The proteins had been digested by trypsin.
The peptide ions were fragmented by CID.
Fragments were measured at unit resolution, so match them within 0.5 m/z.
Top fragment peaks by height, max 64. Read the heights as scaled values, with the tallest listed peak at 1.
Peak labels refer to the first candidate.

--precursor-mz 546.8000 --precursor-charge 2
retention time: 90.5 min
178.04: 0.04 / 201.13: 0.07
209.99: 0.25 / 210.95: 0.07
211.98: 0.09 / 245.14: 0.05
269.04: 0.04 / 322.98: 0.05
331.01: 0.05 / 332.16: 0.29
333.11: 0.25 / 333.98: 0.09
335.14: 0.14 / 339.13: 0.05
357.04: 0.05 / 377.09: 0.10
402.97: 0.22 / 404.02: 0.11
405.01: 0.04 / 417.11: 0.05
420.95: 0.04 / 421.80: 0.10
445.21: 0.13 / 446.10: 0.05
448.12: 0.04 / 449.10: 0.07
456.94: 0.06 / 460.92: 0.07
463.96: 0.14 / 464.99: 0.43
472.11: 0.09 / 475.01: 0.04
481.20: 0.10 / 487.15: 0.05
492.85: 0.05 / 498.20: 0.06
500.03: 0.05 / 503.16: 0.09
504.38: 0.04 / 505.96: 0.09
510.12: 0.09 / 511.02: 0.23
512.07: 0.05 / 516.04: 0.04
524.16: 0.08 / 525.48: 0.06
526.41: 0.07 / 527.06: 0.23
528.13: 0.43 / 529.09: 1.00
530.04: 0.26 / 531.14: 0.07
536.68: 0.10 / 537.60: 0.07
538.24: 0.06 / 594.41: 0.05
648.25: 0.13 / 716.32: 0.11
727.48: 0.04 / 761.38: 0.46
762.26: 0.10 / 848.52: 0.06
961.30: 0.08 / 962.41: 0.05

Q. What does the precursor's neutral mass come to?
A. Evaluating 2 × (m/z − 1.00728) gives 1091.585 Da.

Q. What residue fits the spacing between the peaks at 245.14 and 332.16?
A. Gap 87.02: serine (S), residue mass 87.03.

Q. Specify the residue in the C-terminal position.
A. Residue: leucine or isoleucine (L/I).

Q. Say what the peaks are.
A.
245.14 y2
332.16 y3
377.09 b4
445.21 y4
446.10 y4 isotope
648.25 b7
716.32 y7
761.38 b8
762.26 b8 isotope
961.30 b10
962.41 b10 isotope

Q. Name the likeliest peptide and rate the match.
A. GYGVGDVISLL [0.99]

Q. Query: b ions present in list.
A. b4, b7, b8 and b10.

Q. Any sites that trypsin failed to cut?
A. None present.